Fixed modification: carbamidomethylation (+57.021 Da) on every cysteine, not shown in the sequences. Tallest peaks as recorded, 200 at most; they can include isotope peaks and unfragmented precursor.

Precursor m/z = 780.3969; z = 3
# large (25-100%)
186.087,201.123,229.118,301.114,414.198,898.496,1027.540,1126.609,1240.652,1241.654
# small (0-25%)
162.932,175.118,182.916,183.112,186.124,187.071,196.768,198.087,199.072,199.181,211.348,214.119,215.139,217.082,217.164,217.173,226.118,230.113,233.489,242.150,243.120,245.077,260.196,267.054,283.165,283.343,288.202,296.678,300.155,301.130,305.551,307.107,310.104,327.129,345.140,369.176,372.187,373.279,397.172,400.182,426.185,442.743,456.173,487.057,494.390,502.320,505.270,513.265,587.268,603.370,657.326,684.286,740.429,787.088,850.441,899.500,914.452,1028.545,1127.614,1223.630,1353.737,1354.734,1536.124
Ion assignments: y2 = 260.196 | y3 = 373.279 | y4 = 502.320 | y5 = 603.370 | y6 = 740.429 | y8 = 898.496 | y9 = 1027.540 | y10 = 1126.609 | y11 = 1240.652 | y12 = 1353.737 | b2 = 229.118 | b3 = 300.155 | b4 = 414.198 | b5 = 513.265 | y9-18^2 = 505.270 | y11-17 = 1223.630 | b4-17 = 397.172 | a2 = 201.123 | internal AN = 186.087 | internal NV-28 = 186.124 | internal DA = 187.071 | internal DT-18 = 199.072 | internal NV = 214.119 | internal DT = 217.082 | internal TQ = 230.113 | internal QL = 242.150 | internal ED = 245.077 | internal DAN = 301.114 | internal DTQ-18 = 327.129 | internal DTQ = 345.140 | internal DANV = 400.182 | y8 isotope = 899.500 | y9 isotope = 1028.545 | y10 isotope = 1127.614 | y11 isotope = 1241.654 | y12 isotope = 1354.734
Candidate peptides:
1. IDANVEDTQLNVESAHTEILK (prob. 99%)
Modified residues: none
Molecular formula: C99H163N27O38
Mass error: +1.6 ppm
Cleavages seen: 14 of 20
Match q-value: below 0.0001
Observed mass: 2338.169 Da
Order not fixed by the main ion series: I1-D2, E6-Q9, S14-A15, L20-K21

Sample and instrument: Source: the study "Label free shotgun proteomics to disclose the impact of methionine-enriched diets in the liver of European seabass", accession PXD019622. The origin of the sample is Dicentrarchus labrax. The sample: material: liver; time: 85 days of feeding. Enzyme: trypsin. These spectra were measured on Q Exactive.